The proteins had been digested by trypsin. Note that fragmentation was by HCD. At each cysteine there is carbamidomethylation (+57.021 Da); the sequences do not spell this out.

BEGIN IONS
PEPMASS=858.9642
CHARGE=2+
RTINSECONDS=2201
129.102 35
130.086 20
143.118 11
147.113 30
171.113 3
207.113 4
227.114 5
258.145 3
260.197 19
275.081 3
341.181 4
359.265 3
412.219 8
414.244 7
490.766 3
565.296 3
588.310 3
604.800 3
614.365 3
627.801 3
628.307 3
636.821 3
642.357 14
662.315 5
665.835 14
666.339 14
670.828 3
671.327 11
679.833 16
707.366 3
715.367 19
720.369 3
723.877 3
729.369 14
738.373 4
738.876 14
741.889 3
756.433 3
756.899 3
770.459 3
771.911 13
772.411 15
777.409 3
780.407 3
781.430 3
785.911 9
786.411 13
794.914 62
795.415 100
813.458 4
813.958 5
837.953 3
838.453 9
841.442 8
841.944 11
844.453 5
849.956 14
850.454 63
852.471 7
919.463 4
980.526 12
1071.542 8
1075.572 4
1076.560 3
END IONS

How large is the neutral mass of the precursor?
From (m/z − 1.00728) × 2 we get 1715.914 Da.

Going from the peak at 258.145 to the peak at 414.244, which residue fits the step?
Difference 156.099, in line with arginine (R) (residue mass 156.101).

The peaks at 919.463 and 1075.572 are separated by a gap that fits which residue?
Gap 156.109: arginine (R), residue mass 156.101.

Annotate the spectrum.
850.454 precursor-NH3²⁺, 129.102 y1-H2O, 147.113 y1, 130.086 y1-NH3, 260.197 y2, 679.833 b13²⁺, 642.357 b6, 849.956 precursor-H2O²⁺, 729.369 b14²⁺, 786.411 b15²⁺ M+1, 980.526 b10-NH3, 671.327 b13-NH3²⁺, 143.118 a2, 785.911 b15²⁺, 852.471 b8-NH3, 414.244 b4, 1075.572 y10, 919.463 y9, 628.307 b12-NH3²⁺ M+1, 627.801 b12-NH3²⁺, 359.265 y3, 490.766 b10-NH3²⁺, 720.369 y6, 614.365 a6, 670.828 b13-H2O²⁺, 258.145 b3, 781.430 b7-NH3, 171.113 b2

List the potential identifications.
GLSRVERAGACNSVIK
Match probability: 0.99
Alternatives: n/a